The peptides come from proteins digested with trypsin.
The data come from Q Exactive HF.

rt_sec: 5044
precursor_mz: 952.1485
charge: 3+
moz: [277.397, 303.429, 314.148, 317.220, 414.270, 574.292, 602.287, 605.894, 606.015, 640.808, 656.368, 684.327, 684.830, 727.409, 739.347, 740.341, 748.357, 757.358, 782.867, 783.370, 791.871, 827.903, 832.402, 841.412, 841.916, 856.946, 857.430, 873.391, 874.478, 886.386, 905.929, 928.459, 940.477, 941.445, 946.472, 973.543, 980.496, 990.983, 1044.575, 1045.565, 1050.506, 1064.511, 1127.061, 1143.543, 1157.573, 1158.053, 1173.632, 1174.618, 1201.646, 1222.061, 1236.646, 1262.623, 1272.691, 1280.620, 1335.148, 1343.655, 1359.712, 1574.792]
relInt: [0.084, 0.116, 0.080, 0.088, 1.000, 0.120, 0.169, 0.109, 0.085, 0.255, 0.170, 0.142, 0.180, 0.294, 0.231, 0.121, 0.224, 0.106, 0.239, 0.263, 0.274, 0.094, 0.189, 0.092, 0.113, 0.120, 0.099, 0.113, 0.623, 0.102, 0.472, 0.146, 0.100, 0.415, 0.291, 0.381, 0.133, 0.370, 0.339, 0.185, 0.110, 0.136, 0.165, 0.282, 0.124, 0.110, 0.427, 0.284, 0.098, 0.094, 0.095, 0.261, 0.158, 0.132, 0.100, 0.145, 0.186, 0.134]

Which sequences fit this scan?
APYGGGVHGALYHSQSVEAVFANQPGLK (confident)

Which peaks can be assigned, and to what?
m/z 414.270: y4
m/z 874.478: y8
m/z 905.929: b18++
m/z 1173.632: y11
m/z 941.445: b19++
m/z 973.543: y9
m/z 990.983: b20++
m/z 1044.575: y10
m/z 727.409: y7
m/z 946.472: precursor-NH3+++
m/z 1143.543: b12
m/z 791.871: b16++
m/z 783.370: b16-NH3++
m/z 1262.623: b13-H2O
m/z 640.808: b13++
m/z 782.867: b16-H2O++
m/z 739.347: b8
m/z 748.357: b15++
m/z 832.402: b17-H2O++
m/z 1359.712: y13
m/z 684.830: b14++ 13C
m/z 656.368: y6
m/z 602.287: b7
m/z 1127.061: y21++
m/z 1272.691: y12
m/z 928.459: y27+++
m/z 1343.655: y26++
m/z 684.327: b14++
m/z 1064.511: b21++
m/z 1574.792: y15
m/z 980.496: b11
m/z 1280.620: b13
m/z 841.916: b17++ 13C
m/z 1335.148: y26-NH3++
m/z 841.412: b17++
m/z 317.220: y3
m/z 314.148: b3-H2O